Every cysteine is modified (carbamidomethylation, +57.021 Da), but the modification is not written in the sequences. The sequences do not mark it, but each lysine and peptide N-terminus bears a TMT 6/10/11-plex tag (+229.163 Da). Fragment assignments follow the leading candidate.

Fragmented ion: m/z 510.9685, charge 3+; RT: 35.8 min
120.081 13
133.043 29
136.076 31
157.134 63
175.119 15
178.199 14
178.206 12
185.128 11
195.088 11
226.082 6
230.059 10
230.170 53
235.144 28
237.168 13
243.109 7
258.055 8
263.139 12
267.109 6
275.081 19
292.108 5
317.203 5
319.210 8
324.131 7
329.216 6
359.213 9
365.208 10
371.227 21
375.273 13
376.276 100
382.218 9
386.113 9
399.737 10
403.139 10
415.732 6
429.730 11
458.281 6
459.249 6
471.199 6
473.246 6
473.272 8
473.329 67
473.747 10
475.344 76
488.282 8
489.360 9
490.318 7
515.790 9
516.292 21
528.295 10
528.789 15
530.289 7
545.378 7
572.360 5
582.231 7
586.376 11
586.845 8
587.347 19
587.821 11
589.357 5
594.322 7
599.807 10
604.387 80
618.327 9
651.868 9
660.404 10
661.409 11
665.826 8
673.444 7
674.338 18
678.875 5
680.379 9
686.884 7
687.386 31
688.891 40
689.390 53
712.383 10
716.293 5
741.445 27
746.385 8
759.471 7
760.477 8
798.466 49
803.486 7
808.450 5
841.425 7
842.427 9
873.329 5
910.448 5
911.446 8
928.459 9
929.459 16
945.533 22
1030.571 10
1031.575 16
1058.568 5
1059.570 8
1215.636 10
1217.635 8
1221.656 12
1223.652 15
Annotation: 376.276 is y(1) +K | 473.329 is y(2) +P | 237.168 is y(2)²⁺ | 673.444 is y(4) +SL | 586.845 is y(8)²⁺ | 359.213 is b(1) +E | 458.281 is b(2) +V | 365.208 is b(4)²⁺ +RD | 429.730 is b(5)²⁺ +E | 473.246 is b(6)²⁺ +S | 1058.568 is b(7) +L | 712.383 is b(4)-NH3 | 841.425 is b(5)-NH3 | 928.459 is b(6)-NH3 | 1030.571 is a(7) | 230.170 is intact tag
Peptide candidates:
1. EVRDESLPK (confident, 99%)
Modified residues: only the fixed ones | Chemical formula: C61[13C]8H117N15[15N]2O21 | Theoretical neutral mass: 1529.8819 Da | Share of listed intensity explained: 21% | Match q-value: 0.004 | Residues the ladder does not order: R3-D4

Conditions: Sample organism: Mus musculus. The digesting enzyme was trypsin. The mass spectrometer used was Orbitrap Fusion Lumos, with HCD as the fragmentation method.